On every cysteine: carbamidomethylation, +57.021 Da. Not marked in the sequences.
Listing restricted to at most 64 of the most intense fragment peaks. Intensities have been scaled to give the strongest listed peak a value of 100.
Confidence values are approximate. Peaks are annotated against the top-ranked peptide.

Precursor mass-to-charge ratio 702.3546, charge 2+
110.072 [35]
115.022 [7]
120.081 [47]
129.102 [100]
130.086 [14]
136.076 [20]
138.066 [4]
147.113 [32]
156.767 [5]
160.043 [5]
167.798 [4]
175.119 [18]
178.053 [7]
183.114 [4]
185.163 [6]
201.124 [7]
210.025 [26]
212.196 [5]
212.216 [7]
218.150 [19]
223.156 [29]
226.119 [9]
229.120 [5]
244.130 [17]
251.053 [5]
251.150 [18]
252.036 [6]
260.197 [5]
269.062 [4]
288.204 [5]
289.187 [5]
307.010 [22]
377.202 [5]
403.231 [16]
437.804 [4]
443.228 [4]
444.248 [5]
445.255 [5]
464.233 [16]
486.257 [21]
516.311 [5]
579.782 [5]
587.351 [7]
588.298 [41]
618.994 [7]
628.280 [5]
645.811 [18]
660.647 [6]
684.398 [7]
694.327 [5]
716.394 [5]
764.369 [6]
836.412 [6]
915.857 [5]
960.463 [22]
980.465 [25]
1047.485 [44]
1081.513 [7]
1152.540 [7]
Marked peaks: y_1 +K (147.113) | y_2 +A (218.150) | y_3 +A (289.187) | y_4 +N (403.231) | y_5 +I (516.311) | y_6 +A (587.351) | y_7 +E (716.394) | y_9 +DE (960.463) | y_11²⁺ +KS (588.298) | y_12²⁺ +D (645.811) | b_2 +LD (229.120) | b_4 +KS (444.248) | y_1-H2O (129.102) | y_1-NH3 (130.086) | y_11-NH3²⁺ (579.782) | a_2 (201.124)
Peptide call: LDKSDEEAINAAK
Estimated probability: 0.99
Modifications: none | Calculated mass: 1402.6940 Da | Precursor mass error: +0.5 ppm | Bonds covered: 10 of 12 | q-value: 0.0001 | Residues whose order the peaks leave open: K3-S4, D5-E6

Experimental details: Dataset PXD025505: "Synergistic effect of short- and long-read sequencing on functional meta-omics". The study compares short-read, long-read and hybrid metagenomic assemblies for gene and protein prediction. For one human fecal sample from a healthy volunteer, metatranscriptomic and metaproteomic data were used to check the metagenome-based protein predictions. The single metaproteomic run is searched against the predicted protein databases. Conditions of this sample: organism: human gut metagenome; material: feces; clinical group: healthy; extract: protein fraction from sequential DNA/RNA/protein extraction, in-gel tryptic digest. Proteolysis was carried out with trypsin. Instrument used: Q Exactive HF.